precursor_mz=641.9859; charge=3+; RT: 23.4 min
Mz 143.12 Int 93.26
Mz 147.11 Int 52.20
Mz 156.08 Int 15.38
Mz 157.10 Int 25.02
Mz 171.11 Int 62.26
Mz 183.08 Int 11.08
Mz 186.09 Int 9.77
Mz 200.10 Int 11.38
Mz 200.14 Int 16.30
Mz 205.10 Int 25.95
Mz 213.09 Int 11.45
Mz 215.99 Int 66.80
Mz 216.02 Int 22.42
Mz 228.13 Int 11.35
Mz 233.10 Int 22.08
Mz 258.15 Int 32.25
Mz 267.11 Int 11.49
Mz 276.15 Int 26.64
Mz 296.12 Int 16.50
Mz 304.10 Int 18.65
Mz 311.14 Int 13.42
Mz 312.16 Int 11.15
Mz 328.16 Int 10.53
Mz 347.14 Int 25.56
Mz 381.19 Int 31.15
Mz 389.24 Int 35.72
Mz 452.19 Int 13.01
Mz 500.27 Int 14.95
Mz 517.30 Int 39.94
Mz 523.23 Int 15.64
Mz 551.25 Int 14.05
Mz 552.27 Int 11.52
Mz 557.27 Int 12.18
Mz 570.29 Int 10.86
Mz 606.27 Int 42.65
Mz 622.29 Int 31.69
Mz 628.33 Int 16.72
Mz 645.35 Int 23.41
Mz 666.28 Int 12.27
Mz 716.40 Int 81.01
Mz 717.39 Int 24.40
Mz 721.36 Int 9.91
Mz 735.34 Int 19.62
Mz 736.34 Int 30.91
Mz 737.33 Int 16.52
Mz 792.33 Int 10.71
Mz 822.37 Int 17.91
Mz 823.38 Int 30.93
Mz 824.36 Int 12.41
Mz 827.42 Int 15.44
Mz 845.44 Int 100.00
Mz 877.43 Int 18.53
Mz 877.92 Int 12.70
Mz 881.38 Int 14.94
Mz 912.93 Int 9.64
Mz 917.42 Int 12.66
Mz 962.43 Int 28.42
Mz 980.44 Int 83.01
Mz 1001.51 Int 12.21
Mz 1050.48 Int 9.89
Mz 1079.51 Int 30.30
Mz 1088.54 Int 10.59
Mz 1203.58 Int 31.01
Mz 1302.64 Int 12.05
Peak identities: 143.12 [a2] | 147.11 [y1] | 157.10 [internal-GV] | 171.11 [b2] | 186.09 [internal-AN] | 200.10 [internal-AQ] | 258.15 [y2-H2O] | 267.11 [internal-EH] | 276.15 [y2] | 328.16 [internal-AQQ] | 389.24 [y3] | 452.19 [internal-NAEH] | 500.27 [y4-NH3] | 517.30 [y4] | 622.29 [b6] | 628.33 [y5-NH3] | 645.35 [y5] | 716.40 [y6] | 721.36 [b7] | 827.42 [y7-H2O] | 845.44 [y7] | 877.43 [y16++] | 912.93 [y17++] | 962.43 [b10-H2O] | 980.44 [b10] | 1001.51 [y9] | 1079.51 [b11] | 1088.54 [y10] | 1203.58 [y11] | 1302.64 [y12]
Top hit: VANAEHVDSGVEAQQLEK - 99%
Monoisotopic mass: 1922.9334 Da | Matched intensity: 59% | Bonds covered: 14 of 17
Further peaks fit a co-eluting peptide: TMNISPEQPQH/2 at m/z 641.30, with 156.08 [y1] | 233.10 [b2] | 347.14 [b3] | 381.19 [y3] | 735.34 [y6] | 822.37 [y7]

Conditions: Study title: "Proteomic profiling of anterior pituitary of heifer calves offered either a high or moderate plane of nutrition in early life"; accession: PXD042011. Sample species: Bos taurus. Conditions of this sample: material: anterior pituitary; time: 21 weeks of age. Enzyme used for proteolysis: trypsin. The peptide ions were fragmented by HCD; the mass spectrometer was Q Exactive HF.